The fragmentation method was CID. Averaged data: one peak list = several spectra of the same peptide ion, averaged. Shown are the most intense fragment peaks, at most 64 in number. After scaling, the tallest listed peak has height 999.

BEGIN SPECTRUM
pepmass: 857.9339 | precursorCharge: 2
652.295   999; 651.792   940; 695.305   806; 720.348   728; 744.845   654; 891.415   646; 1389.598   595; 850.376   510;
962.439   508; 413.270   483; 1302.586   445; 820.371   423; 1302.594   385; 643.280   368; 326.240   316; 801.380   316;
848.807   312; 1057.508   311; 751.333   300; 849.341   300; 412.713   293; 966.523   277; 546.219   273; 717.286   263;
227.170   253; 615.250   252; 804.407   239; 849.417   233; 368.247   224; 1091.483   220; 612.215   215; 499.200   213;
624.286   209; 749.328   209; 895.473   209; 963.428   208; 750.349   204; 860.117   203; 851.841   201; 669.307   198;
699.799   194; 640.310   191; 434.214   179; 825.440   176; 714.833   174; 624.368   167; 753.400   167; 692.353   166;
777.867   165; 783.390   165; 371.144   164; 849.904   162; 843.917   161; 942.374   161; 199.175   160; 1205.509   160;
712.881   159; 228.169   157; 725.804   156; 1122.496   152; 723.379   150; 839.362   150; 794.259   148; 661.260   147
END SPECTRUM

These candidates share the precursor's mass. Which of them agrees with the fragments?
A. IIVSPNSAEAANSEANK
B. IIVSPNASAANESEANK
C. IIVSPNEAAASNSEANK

Option: C; peptide: IIVSPNEAAASNSEANK.

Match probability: 99%
Peak labels: 199.18 a(2)+, 227.17 b(2)+, 326.24 b(3)+, 413.27 b(4)+, 624.37 b(6)+, 643.28 y(13)-NH3++, 651.79 y(13)++, 652.30 y(13)++ isotope, 695.31 y(14)++, 744.85 y(15)++, 749.33 y(7)+, 753.40 b(7)+, 801.38 y(16)++, 820.37 y(8)+, 849.42 precursor-NH3++, 891.42 y(9)+, 895.47 b(9)+, 962.44 y(10)+, 963.43 y(10)+ isotope, 966.52 b(10)+, 1091.48 y(11)+, 1205.51 y(12)+, 1302.59 y(13)+, 1389.60 y(14)+